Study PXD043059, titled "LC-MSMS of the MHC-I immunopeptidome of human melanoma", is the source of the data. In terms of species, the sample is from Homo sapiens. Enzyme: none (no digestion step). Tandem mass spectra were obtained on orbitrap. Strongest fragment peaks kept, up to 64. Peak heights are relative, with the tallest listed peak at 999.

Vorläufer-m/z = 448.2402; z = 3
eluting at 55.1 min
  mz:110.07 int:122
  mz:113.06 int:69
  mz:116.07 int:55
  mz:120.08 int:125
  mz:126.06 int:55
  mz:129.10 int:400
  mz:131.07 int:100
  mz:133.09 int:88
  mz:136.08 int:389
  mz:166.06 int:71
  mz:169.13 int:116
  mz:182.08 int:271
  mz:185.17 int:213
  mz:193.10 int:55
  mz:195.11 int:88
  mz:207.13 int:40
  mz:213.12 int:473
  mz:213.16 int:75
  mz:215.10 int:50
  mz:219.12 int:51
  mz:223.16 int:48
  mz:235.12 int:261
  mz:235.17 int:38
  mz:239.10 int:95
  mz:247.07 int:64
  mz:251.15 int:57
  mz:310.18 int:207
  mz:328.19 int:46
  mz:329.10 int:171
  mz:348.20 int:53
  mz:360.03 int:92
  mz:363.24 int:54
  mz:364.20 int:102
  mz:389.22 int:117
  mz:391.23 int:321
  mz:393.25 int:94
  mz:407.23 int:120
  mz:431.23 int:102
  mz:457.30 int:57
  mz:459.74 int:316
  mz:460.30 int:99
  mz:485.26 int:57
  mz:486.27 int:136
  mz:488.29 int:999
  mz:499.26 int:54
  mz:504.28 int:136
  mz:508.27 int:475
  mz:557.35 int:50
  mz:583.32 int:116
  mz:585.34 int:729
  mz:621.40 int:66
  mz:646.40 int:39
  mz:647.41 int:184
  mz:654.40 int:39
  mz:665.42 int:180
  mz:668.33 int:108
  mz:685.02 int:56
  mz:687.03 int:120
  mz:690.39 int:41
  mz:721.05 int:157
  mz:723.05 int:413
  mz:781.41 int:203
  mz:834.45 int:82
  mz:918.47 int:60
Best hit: IVDPHIKVDSGY (0.99)
Monoisotopic mass: 1341.6929 Da
Mass error: +4.4 ppm
Bond coverage: 7 of 11
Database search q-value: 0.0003
Protein: Neutral alpha-glucosidase AB (GANAB, Q14697)
Protein positions: 466-477
Protein's organism: Homo sapiens
Order not fixed by the main ion series: I1-V2, K7-S10
Interpreted peaks:
y1 +Y	182.08
y2 +G	239.10
y6	668.33
y7 +I	781.41
y8 +H	918.47
y8(2+)	459.74
y9(2+) +P	508.27
b2 +IV	213.16
b3 +D	328.19
y9-H2O(2+)	499.26
b3-H2O	310.18
b4-H2O	407.23
a2	185.17
int(PHI)	348.20
int(PHIKVD)	690.39
H immonium	110.07
Y immonium	136.08